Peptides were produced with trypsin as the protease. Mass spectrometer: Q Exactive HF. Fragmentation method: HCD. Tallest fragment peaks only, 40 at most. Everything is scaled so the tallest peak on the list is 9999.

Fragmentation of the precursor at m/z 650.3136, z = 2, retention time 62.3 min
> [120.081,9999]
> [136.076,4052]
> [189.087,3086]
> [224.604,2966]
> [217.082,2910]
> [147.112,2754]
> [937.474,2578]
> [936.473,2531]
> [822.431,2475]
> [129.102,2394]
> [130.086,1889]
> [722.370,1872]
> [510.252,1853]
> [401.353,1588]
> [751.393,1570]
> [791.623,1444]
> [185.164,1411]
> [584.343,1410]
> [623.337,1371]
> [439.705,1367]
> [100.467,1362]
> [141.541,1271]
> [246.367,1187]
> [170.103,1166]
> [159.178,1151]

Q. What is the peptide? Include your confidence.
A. {"DTFNAQIEAYK": "secure, 99%"}

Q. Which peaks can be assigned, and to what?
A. 120.08 [imm F]; 129.10 [y1-18]; 130.09 [y1-17]; 136.08 [imm Y]; 147.11 [y1]; 189.09 [a2]; 217.08 [b2]; 510.25 [y4]; 623.34 [y5]; 751.39 [y6]; 822.43 [y7]; 936.47 [y8]; 937.47 [y8 iso1]

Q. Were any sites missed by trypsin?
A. The peptide contains none.

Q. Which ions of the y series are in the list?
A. y1, y4, y5, y6, y7 and y8.

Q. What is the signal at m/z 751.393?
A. What appears at m/z 751.393 is y6, namely the last 6 residues (QIEAYK), charge 1+.